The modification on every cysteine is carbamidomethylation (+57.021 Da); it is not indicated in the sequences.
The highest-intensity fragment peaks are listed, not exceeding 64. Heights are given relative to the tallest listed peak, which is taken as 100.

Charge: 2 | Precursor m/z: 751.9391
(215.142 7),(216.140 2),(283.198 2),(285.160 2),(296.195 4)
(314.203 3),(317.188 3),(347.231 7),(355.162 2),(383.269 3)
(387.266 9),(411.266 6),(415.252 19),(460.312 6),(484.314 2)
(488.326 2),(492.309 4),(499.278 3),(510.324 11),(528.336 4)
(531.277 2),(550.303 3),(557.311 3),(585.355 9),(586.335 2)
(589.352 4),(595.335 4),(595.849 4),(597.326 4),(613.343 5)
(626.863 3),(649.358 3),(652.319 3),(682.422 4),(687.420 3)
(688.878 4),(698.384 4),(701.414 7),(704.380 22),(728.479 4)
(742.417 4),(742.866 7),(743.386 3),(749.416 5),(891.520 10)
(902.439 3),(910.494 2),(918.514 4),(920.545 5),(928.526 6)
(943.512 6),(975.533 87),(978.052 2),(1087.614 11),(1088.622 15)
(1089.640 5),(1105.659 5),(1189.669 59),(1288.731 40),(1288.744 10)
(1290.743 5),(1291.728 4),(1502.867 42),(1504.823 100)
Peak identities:
y3 +SIK 347.231
y4 +L 460.312
y6 +ED 704.380
y7 +K[hydroxyisobutyryl] 918.514
y8 +G 975.533
y9 +L 1088.622
y10 +T 1189.669
y10++ 595.335
y11 +V 1288.731
y12++ +L 701.414
b2 +TL 215.142
b3 +V 314.203
b4 +T 415.252
b5 +L 528.336
b6 +G 585.355
b8 +K[hydroxyisobutyryl]E 928.526
y10-H2O++ 586.335
b3-H2O 296.195
b5-H2O 510.324
b11-H2O++ 613.343
parent 1502.867
Candidate peptides:
#1 TLVTLGK[hydroxyisobutyryl]EDLSIK (confidence 0.90)
Elemental formula: C67H119N15O23
Precursor mass error: +2.2 ppm
Intensity explained: 57%
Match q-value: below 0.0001
From protein: [Pyruvate dehydrogenase (acetyl-transferring)] kinase isozyme 3, mitochondrial (Pdk3, Q922H2)
Position in protein: 272-284
Organism: Mus musculus
Residues the ladder does not order: S11-K13

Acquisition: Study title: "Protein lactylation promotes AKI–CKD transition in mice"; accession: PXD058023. Organism: Mus musculus. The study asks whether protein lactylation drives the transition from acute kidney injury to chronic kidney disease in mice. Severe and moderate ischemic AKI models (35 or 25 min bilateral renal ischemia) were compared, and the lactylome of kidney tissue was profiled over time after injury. Sample conditions: material: kidney. The protease used was trypsin. Instrument of acquisition: timsTOF Pro. Multiply charged fragments may be listed at their singly charged m/z, since the data were charge-deconvoluted.